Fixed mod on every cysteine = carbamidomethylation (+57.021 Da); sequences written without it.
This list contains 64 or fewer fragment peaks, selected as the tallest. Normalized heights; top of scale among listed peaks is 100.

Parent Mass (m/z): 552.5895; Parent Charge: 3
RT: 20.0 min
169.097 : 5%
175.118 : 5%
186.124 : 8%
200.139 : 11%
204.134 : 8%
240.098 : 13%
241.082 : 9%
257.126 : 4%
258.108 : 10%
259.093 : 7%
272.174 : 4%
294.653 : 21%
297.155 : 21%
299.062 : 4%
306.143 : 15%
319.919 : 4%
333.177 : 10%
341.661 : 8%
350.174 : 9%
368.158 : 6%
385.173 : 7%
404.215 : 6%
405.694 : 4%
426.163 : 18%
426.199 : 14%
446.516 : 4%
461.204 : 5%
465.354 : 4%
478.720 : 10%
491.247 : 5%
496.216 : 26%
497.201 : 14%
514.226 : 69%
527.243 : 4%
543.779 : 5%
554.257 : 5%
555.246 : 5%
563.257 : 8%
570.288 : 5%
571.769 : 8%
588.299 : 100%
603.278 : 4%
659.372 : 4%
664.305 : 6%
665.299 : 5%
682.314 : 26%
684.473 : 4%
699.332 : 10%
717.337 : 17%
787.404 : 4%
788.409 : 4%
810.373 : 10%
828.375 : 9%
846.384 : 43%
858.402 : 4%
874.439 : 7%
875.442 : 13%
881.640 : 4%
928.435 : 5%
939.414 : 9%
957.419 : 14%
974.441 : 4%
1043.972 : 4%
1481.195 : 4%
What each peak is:
y(2) +GK	204.13
y(3) +E	333.18
y(4) +A	404.22
y(5) +S	491.25
y(6) +P	588.30
y(6)++	294.65
y(7) +E	717.34
y(8) +E	846.38
y(9) +Q	974.44
y(11)++ +PA	571.77
b(2) +QQ	257.13
b(5) +EGA	514.23
b(7) +PA	682.31
b(8) +Q	810.37
b(9) +E	939.41
y(2)-H2O	186.12
y(6)-H2O	570.29
y(7)-H2O	699.33
y(8)-H2O	828.38
y(9)-NH3	957.42
y(9)-H2O++	478.72
y(11)-NH3++	563.26
b(2)-NH3	240.10
b(3)-H2O	368.16
b(4)-NH3	426.16
b(5)-H2O	496.22
b(5)-NH3	497.20
b(7)-H2O	664.31
AP internal	169.10
EE-H2O internal	241.08
QE internal	258.11
EE internal	259.09
PAQ internal	297.16
EPSA internal	385.17
PAQE internal	426.20
Likeliest peptide: QQEGAPAQEEPSAEGK, probability 99%
Mods: none; Calculated monoisotopic mass: 1654.7435 Da; Precursor error: +1.9 ppm; Backbone bonds with an ion: 10 of 15; Neutral mass: 1654.747 Da; Order not fixed by the main ion series: E3-A5, P6-A7, G15-K16

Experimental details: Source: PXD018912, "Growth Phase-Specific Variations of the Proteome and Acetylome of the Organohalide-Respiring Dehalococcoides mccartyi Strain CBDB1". Sample species: Dehalococcoides mccartyi CBDB1. Recorded for this sample: strain: CBDB1; material: cells; medium: carbonate-buffered synthetic medium with acetate, hydrogen and 1,2,3-trichlorobenzene. Enzyme used for proteolysis: trypsin.